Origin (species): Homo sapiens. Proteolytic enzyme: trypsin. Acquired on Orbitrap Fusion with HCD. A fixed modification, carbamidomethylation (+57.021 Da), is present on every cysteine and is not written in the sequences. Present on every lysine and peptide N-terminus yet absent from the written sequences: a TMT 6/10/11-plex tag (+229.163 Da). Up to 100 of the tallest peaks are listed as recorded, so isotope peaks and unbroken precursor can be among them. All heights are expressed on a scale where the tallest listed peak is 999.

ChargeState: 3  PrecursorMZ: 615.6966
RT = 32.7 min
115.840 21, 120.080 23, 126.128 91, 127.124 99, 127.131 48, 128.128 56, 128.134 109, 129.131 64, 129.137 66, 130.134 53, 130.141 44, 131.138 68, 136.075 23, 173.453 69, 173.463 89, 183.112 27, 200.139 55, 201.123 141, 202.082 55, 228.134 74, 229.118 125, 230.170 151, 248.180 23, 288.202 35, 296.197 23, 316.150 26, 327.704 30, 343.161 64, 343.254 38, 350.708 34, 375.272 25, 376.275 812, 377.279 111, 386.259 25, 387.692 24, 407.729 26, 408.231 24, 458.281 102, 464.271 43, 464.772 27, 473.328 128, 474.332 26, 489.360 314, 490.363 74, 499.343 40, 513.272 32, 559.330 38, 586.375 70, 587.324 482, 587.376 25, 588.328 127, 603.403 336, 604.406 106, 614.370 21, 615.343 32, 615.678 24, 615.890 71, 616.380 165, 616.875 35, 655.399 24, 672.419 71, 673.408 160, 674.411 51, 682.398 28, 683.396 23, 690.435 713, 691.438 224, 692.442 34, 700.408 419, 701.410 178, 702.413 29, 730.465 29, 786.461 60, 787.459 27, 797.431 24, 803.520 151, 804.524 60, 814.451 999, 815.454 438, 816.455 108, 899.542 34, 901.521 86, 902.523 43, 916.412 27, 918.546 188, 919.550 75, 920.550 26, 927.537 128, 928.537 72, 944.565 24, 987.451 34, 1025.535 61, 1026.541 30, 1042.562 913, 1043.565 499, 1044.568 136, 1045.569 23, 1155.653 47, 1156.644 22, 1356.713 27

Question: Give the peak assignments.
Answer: y1 +K at 376.28, y2 +I at 489.36, y3 +N at 603.40, y4 +S at 690.44, y5 +I at 803.52, y6 +D at 918.55, b1 +L at 343.25, b2 +D at 458.28, b3 +E at 587.32, b4 +L at 700.41, b5 +N at 814.45, b6 +I at 927.54, b7 +D at 1042.56, b8 +I at 1155.65, b10 +SN at 1356.71, y3-NH3 at 586.38, y4-H2O at 672.42, y4-NH3 at 673.41, y6-NH3 at 901.52, b4-H2O at 682.40, b5-NH3 at 797.43, b7-NH3 at 1025.54, a3 at 559.33, a5 at 786.46, a6 at 899.54, int(IS-H2O) at 183.11, int(LN-CO) at 200.14, int(IS) at 201.12, int(SN) at 202.08, int(LN) at 228.13, int(ID) at 229.12, int(DIS) at 316.15, int(NID) at 343.16, cleaved tag at 230.17, tag reporter at 126.13, tag reporter at 127.12, tag reporter at 127.13, tag reporter at 128.13, tag reporter at 128.13, tag reporter at 129.13, tag reporter at 129.14, tag reporter at 130.13, tag reporter at 130.14, tag reporter at 131.14, y1 isotope at 377.28, y2 isotope at 490.36, y3-NH3 isotope at 587.38, b3 isotope at 588.33, y3 isotope at 604.41, y4-NH3 isotope at 674.41, b4-H2O isotope at 683.40, y4 isotope at 691.44, y4 2nd isotope at 692.44, b4 isotope at 701.41, b4 2nd isotope at 702.41, a5 isotope at 787.46, y5 isotope at 804.52, b5 isotope at 815.45, b5 2nd isotope at 816.46, y6-NH3 isotope at 902.52, y6 isotope at 919.55, y6 2nd isotope at 920.55, b6 isotope at 928.54, b7-NH3 isotope at 1026.54, b7 isotope at 1043.57, b7 2nd isotope at 1044.57, b7 3rd isotope at 1045.57

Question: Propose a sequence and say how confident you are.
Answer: LDELNIDISNIK
Conf.: near certain, 99%
Competing matches: none

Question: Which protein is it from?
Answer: Glycerol kinase 2 (GK2, Q14410), residues 75 to 86.

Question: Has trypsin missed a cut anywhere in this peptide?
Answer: Zero.